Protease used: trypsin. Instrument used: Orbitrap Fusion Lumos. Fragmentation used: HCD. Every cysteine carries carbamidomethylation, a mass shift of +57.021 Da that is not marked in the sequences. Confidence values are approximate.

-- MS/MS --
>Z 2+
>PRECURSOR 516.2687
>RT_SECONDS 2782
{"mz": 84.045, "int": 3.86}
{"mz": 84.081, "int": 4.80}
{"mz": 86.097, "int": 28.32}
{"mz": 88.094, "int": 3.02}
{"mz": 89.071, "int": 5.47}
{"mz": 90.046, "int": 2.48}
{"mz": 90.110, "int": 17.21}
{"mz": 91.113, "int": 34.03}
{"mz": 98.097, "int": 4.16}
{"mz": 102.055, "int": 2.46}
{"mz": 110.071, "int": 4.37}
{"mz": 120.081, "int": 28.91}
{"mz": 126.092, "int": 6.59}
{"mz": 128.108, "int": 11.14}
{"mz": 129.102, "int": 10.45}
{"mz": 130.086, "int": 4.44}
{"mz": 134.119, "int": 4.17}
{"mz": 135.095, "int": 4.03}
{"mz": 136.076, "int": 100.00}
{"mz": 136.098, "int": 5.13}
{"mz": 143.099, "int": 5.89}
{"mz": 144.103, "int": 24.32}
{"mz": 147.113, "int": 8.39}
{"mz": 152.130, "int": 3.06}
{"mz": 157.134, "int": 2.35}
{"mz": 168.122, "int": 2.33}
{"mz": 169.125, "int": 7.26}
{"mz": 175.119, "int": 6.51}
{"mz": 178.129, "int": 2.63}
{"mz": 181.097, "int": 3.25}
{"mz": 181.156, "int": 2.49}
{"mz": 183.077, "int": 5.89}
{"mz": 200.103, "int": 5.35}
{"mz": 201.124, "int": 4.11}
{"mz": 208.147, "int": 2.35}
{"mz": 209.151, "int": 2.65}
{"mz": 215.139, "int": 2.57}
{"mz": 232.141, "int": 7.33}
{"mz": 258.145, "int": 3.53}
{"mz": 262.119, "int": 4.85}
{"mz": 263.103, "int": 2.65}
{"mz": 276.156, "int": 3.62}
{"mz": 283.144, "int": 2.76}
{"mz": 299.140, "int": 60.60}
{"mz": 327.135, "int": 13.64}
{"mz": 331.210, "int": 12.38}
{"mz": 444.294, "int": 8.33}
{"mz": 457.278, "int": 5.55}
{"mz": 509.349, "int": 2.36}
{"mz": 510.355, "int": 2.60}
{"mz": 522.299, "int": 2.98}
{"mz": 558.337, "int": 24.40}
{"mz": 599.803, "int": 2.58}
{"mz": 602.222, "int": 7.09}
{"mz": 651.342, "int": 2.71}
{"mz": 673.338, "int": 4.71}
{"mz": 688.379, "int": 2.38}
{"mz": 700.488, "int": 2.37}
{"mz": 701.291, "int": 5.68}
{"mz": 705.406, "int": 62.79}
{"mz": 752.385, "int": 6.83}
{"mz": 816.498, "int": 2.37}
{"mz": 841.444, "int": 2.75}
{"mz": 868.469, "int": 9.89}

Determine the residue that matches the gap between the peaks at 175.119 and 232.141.
Delta = 57.022; match: glycine (G) (residue mass 57.021).

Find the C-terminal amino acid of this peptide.
The residue is arginine (R).

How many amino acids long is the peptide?
It contains 8 residues.

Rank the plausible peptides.
  YYFNIVGR	0.99

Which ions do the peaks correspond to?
{"86.097": "imm L/I", "120.081": "imm F", "136.076": "imm Y", "175.119": "y1", "232.141": "y2", "262.119": "FN internal", "299.140": "a2", "327.135": "b2", "331.210": "y3", "444.294": "y4", "558.337": "y5", "688.379": "y6-17", "705.406": "y6", "868.469": "y7"}

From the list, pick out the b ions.
b2.

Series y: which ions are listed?
y1, y2, y3, y4, y5, y6 and y7.

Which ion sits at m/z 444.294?
The m/z 444.294 peak is y4, meaning the last 4 residues (IVGR), charge 1+.